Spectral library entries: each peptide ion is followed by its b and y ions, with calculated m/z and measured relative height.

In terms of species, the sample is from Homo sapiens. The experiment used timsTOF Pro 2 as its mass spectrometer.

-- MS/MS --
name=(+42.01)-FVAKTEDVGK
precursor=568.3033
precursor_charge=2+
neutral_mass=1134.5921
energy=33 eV
      质荷比  相对强度 [%]        归属
  204.134        56        y2
  303.203        43        y3
  418.230        38        y4
  589.334        39        b5
  833.404       100        b7
  847.452        20        y8
  932.472        33        b8
  946.520         6        y9
  989.494        50        b9

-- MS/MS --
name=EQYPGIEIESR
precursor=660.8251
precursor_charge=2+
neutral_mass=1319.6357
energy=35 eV
      质荷比  相对强度 [%]        归属
  258.108       100        b2
  421.172        24        b3
  633.320        20        y5
  688.330        28        b6
  746.404        37        y6
  803.426        10        y7
  900.479        70        y8
 1063.542        20        y9

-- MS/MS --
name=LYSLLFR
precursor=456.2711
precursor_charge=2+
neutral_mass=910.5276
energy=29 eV
      质荷比  相对强度 [%]        归属
  277.155        10        b2
  322.187         5        y2
  364.187         4        b3
  435.271         4        y3
  477.271         5        b4
  548.355        11        y4
  635.388       100        y5
  798.451        43        y6

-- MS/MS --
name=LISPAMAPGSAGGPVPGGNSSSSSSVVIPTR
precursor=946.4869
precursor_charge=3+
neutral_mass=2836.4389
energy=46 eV
      质荷比  相对强度 [%]        归属
  227.175        74        b2
  373.219        79        y3
  386.240        79      y7^2
  482.297        99        b5
  486.303        65        y4
  585.372        63        y5
  613.338        78        b6
  684.375       100        b7
  684.440        64        y6
  766.389        86     y16^2
  771.472        41        y7
  858.504        36        y8
  892.961        55     y19^2
  921.471        73     y20^2
  945.536        63        y9
  956.990        77     y21^2
  996.518        73       b11
 1032.568        40       y10
 1053.540        41       b12
 1077.543        71     y24^2
 1110.561        44       b13
 1113.062        47     y25^2
 1119.600        30       y11
 1206.632        31       y12
 1207.614        44       b14
 1306.682        33       b15
 1320.675        30       y13
 1531.771        35       y16
 1630.839        45       y17

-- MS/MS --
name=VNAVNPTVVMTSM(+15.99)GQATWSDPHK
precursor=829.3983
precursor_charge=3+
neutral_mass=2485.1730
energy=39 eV
      质荷比  相对强度 [%]        归属
  285.156       100        b3
  384.224        47        b4
  496.251        80        y4
  595.320        55        b6
  731.325         5     y13^2
  796.845        50     y14^2
  870.410        41        y7
 1051.985        68     y19^2
 1069.506        29        y9
 1101.520        57     y20^2
 1137.038        38     y21^2
 1194.060        53     y22^2
 1273.563         5       y11
 1360.595         5       y12

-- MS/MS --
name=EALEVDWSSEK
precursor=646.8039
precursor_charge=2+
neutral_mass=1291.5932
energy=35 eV
      质荷比  相对强度 [%]        归属
  314.171        13        b3
  443.214        46        b4
  450.219        55        y4
  636.299        43        y5
  751.326        37        y6
  850.394       100        y7
  979.437        50        y8

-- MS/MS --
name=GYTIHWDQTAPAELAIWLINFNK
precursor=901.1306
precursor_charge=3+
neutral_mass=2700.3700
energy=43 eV
      质荷比  相对强度 [%]        归属
  322.140        76        b3
  408.224        16        y3
  522.267        97        y4
  572.283        74        b5
  635.351        45        y5
  635.796        69     b11^2
  671.315        57     b12^2
  735.836        68     b13^2
  748.435        86        y6
  758.362        77        b6
  764.930       100     y13^2
  792.378        44     b14^2
  800.448        40     y14^2
  827.897        51     b15^2
  873.389        55        b7
  884.439        41     b16^2
  934.515        31        y7
 1001.448        28        b8
 1047.599        24        y8
 1102.495        43        b9
 1118.636        92        y9
 1173.532        61       b10
 1231.720        31       y10
 1341.622        50       b12
 1431.799        24       y12
 1470.665        13       b13